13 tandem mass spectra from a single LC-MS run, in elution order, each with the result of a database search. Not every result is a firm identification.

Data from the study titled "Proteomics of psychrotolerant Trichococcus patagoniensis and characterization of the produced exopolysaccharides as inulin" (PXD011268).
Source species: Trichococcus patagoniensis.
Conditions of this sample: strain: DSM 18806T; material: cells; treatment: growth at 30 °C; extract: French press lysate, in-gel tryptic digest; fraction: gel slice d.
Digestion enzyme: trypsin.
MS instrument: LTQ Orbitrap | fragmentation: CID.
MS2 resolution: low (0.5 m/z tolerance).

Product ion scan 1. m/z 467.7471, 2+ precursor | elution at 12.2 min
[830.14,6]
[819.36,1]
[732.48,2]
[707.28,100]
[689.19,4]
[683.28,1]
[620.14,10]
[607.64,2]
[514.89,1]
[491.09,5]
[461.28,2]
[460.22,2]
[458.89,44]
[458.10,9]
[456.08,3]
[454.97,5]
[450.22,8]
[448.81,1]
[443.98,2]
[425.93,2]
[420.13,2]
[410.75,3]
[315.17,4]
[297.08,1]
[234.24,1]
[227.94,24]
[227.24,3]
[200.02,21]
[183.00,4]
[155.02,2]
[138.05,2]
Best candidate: NLSEASVSK
Chance of being right: 0.99
Chemical formula: C38H67N11O16
Ions assigned: 420.13 = y4+, 491.09 = y5+, 620.14 = y6+, 707.28 = y7+, 410.75 = y8++, 227.94 = b2+, 689.19 = y7-H2O+, 200.02 = a2+, 458.89 = prec-H2O++

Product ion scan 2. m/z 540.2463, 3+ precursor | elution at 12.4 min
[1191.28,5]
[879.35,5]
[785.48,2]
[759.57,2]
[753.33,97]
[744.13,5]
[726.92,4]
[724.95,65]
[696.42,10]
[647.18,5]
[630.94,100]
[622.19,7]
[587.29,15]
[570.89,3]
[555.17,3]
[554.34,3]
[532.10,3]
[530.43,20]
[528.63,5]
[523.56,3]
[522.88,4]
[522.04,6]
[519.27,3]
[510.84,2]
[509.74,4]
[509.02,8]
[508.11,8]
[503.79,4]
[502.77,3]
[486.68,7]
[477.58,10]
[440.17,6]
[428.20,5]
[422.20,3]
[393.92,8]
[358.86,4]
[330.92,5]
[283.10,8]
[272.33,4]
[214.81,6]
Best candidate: LGGMSNSGEGGEDPRR
Chance of being right: 0.99
Chemical formula: C62H103N23O26S
Ions assigned: 428.20 = y3+, 486.68 = y9++, 530.43 = y10++, 630.94 = y12++, 696.42 = y13++, 724.95 = y14++, 753.33 = y15++, 647.18 = b7+, 1191.28 = b13+, 532.10 = a6+, 477.58 = y9-H2O++ or y14-H2O+++, 587.29 = y11++ or b13-H2O++

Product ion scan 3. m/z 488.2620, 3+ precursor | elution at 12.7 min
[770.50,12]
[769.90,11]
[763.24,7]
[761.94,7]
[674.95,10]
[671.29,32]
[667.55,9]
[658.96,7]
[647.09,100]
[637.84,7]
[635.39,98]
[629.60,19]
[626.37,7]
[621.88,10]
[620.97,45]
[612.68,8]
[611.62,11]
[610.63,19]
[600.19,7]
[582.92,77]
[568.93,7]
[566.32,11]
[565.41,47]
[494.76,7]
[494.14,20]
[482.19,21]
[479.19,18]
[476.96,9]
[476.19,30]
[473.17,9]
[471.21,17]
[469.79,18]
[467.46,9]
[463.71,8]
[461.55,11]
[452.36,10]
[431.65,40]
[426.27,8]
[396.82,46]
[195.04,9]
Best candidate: GIKNEEVKASMTR
Chance of being right: 0.99
Chemical formula: C60H107N19O21S
Ions assigned: 494.14 = y4+, 565.41 = y5+, 461.55 = y8++, 582.92 = y10++, 647.09 = y11++, 431.65 = y11+++, 671.29 = b6+, 770.50 = b7+, 452.36 = y8-H2O++, 637.84 = y11-H2O++, 396.82 = y7++ or b11+++, 566.32 = y5+ iso1

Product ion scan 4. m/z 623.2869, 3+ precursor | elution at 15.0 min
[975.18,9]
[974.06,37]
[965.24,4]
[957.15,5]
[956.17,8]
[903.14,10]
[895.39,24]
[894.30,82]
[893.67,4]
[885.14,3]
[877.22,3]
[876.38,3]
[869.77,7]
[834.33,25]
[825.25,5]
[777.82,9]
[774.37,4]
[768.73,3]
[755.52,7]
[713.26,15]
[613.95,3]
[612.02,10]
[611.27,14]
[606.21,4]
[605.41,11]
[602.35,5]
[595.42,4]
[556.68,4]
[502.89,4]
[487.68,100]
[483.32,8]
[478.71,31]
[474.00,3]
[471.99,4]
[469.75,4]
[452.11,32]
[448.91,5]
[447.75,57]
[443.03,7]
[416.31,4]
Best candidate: ETGAGSSNQAAPSANFGSSK
Chance of being right: 0.90
Chemical formula: C75H118N24O32
Ions assigned: 894.30 = y9+, 447.75 = y9++, 965.24 = y10+, 483.32 = y10++, 869.77 = y19++, 502.89 = b6+, 903.14 = b10+, 452.11 = b10++, 974.06 = b11+, 487.68 = b11++, 774.37 = b17++, 956.17 = b11-H2O+, 478.71 = b11-H2O++, 895.39 = y9+ iso1, 957.15 = b11-H2O+ iso1, 975.18 = b11+ iso1

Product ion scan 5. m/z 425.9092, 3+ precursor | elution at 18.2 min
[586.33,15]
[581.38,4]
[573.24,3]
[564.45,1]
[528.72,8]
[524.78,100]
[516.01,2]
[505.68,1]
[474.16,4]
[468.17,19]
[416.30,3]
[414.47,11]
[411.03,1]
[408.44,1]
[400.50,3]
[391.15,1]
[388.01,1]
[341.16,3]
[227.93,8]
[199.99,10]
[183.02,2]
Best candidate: NLLSQQGIM[+15.9949]KK
Chance of being right: 0.90
Chemical formula: C54H98N16O17S
Ions assigned: 468.17 = y8++, 524.78 = y9++, 581.38 = y10++, 227.93 = b2+, 341.16 = b3+, 199.99 = a2+

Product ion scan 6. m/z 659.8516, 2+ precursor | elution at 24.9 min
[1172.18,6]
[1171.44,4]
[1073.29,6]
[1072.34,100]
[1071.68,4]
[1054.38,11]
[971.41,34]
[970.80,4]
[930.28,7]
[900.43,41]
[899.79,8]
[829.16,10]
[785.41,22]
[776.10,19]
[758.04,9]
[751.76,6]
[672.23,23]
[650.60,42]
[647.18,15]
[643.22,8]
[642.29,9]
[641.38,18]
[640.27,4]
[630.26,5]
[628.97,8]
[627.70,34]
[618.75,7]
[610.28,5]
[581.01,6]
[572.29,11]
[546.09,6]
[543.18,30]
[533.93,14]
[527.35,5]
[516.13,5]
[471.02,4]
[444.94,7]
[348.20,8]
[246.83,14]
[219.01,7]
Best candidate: M[+15.9949]VTADLEPVTVK
Chance of being right: 0.99
Chemical formula: C57H99N13O20S
Ions assigned: 543.18 = y5+, 672.23 = y6+, 785.41 = y7+, 900.43 = y8+, 971.41 = y9+, 1072.34 = y10+, 1171.44 = y11+, 246.83 = b2+, 348.20 = b3+, 533.93 = b5+, 647.18 = b6+, 776.10 = b7+, 1054.38 = y10-H2O+, 516.13 = b5-H2O+, 628.97 = b6-H2O+, 758.04 = b7-H2O+, 219.01 = a2+, 650.60 = prec-H2O++

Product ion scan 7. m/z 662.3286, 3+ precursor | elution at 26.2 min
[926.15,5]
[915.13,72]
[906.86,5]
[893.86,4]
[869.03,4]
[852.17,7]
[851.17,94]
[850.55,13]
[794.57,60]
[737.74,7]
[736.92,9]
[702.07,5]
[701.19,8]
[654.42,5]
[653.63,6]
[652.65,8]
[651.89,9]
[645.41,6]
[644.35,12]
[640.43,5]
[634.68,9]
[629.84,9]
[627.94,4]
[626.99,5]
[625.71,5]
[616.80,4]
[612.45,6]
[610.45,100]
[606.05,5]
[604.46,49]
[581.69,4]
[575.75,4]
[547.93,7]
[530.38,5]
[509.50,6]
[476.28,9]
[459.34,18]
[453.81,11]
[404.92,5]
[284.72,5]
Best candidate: GVQIDAVNIGSM[+15.9949]SYSDGKK
Chance of being right: 0.90
Chemical formula: C83H137N23O31S
Ions assigned: 651.89 = y12++, 736.92 = y14++, 794.57 = y15++, 851.17 = y16++, 915.13 = y17++, 610.45 = y17+++

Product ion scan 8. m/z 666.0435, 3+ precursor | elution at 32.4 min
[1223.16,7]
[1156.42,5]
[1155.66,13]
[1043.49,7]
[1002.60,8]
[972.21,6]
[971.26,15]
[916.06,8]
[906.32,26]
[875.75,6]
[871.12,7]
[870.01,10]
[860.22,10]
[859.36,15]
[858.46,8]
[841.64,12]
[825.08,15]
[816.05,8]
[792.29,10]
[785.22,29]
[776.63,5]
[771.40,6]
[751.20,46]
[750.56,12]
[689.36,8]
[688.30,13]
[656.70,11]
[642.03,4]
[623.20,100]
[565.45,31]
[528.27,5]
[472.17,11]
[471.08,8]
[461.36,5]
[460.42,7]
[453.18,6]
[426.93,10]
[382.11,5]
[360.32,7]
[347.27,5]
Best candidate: AIEIPAGVTVTQQGNAVTVK
Chance of being right: 0.90
Chemical formula: C87H150N24O29
Ions assigned: 688.30 = y7+, 623.20 = y12++, 785.22 = y16++, 841.64 = y17++, 906.32 = y18++, 426.93 = b4+, 751.20 = b8+, 825.08 = b17++, 875.75 = b18++

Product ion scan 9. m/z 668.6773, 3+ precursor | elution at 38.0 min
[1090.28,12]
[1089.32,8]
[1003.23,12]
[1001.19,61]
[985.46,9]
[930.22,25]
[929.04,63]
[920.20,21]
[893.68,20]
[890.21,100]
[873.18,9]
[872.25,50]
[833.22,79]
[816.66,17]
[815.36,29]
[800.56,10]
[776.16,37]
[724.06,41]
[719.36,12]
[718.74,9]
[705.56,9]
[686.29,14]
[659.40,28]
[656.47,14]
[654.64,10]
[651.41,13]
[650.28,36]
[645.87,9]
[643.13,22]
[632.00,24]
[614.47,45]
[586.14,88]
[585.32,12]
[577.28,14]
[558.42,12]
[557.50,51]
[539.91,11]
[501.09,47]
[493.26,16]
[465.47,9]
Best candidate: DFKPDTIIAIGGGSPMDAAK
Chance of being right: 0.99
Chemical formula: C88H142N22O29S
Ions assigned: 632.00 = y6+, 719.36 = y7+, 776.16 = y8+, 833.22 = y9+, 890.21 = y10+, 1003.23 = y11+, 465.47 = b8++, 1001.19 = b9+, 501.09 = b9++, 557.50 = b10++, 586.14 = b11++, 614.47 = b12++, 643.13 = b13++, 800.56 = b16++, 893.68 = b18++, 929.04 = b19++, 577.28 = b11-H2O++

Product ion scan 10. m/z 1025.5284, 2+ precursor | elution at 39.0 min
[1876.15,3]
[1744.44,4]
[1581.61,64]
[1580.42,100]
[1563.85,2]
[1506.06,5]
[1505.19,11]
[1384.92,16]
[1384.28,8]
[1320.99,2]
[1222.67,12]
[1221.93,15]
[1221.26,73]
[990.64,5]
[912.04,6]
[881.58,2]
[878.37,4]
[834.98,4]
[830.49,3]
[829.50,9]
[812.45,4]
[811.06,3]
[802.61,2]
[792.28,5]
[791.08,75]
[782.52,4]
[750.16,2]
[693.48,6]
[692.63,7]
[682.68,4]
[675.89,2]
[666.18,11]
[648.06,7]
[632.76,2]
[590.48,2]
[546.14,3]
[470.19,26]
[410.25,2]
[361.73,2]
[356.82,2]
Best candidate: ILSGVPVYPM[+15.9949]SDMVEQLR
Chance of being right: 0.80
Lower-ranked matches: ILSGVPVYPMSDM[+15.9949]VEQLR [0.05]
Ions assigned under the best match: 1221.26 = y10+, 1384.28 = y11+, 692.63 = y11++, 1580.42 = y13+, 791.08 = y13++, 470.19 = b5+, 666.18 = b7+, 829.50 = b8+, 812.45 = b8-NH3+, 830.49 = b8+ iso1, 1581.61 = y13+ iso1

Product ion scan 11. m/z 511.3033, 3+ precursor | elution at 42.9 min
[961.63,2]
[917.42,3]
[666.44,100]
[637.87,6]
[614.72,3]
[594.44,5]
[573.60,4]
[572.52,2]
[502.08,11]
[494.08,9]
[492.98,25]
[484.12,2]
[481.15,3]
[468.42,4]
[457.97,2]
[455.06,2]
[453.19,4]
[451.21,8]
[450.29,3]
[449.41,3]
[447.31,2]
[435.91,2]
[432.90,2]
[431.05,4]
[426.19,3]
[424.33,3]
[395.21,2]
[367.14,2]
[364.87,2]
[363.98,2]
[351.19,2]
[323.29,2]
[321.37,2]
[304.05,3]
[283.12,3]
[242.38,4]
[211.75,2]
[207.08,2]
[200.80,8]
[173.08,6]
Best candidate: SIGEAISILKFTPR
Chance of being right: 0.90
Chemical formula: C70H118N18O20
Ions assigned: 961.63 = y8+, 573.60 = y10++, 637.87 = y11++, 666.44 = y12++, 200.80 = b2+, 502.08 = y4-H2O+, 173.08 = a2+

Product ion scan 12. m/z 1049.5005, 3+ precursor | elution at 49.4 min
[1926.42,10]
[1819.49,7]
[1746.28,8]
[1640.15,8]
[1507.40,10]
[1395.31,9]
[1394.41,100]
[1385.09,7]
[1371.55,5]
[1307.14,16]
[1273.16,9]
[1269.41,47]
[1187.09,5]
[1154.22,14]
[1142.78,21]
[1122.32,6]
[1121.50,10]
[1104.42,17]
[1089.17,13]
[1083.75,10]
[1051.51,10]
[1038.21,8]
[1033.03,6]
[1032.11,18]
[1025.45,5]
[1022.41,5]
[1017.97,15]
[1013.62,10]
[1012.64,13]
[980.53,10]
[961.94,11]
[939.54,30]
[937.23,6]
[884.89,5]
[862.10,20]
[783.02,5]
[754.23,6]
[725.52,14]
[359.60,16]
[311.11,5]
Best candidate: IM[+15.9949]PEEDMPYM[+15.9949]PDGTPVDIMLNPLGVPSR
Chance of being right: 0.45
Lower-ranked matches: IMPEEDM[+15.9949]PYM[+15.9949]PDGTPVDIMLNPLGVPSR [0.40]
Ions assigned under the best match: 725.52 = y7+, 1083.75 = y10+, 754.23 = y14++, 939.54 = y18++, 1142.78 = y21++, 862.10 = b7+, 1269.41 = b10+, 1394.41 = b25++, 1104.42 = b9-H2O+, 1089.17 = b19-H2O++

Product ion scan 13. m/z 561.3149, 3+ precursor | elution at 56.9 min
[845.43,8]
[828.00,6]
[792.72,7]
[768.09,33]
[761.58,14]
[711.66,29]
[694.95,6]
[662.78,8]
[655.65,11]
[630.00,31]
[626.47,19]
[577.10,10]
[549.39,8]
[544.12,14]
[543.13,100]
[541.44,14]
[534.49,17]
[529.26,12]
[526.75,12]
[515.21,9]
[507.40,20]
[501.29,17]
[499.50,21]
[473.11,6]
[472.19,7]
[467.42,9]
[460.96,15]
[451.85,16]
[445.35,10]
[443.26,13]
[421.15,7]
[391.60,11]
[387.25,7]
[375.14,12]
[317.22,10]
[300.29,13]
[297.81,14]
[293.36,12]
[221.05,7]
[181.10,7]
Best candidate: QLSETAYQFIAGLIK
Chance of being right: 0.90
Chemical formula: C78H124N18O23
Ions assigned: 501.29 = y5+, 761.58 = y7+, 445.35 = y8++, 526.75 = y9++, 630.00 = b6+, 655.65 = b12++, 768.09 = b14++